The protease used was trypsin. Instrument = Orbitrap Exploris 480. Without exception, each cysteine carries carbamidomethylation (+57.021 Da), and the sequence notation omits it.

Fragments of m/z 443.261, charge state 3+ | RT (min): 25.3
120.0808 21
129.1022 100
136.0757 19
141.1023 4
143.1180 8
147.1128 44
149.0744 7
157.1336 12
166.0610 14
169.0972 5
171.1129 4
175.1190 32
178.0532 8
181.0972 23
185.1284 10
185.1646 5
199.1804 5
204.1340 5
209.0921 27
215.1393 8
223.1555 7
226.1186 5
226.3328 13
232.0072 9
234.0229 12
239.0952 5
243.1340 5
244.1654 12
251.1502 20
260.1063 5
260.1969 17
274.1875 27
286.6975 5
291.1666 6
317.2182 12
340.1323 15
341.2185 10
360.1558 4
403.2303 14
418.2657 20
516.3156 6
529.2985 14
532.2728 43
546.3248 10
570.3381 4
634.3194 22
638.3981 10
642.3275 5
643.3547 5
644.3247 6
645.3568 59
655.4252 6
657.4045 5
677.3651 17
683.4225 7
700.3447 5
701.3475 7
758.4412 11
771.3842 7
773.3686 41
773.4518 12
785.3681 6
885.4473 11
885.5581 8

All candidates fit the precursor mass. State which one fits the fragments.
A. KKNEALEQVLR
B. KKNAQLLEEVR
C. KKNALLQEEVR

(B)
Matched b and y ions stand at 2 for A, 9 for B and 5 for C.

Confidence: confident
Annotated peaks:
| m/z | ion |
|---|---|
| 175.12 | y1 +R |
| 274.19 | y2 +V |
| 403.23 | y3 +E |
| 532.27 | y4 +E |
| 645.36 | y5 +L |
| 758.44 | y6 +L |
| 129.10 | b2(2+) +KK |
| 570.34 | b5 +NAQ |
| 683.42 | b6 +L |
| 655.43 | a6 |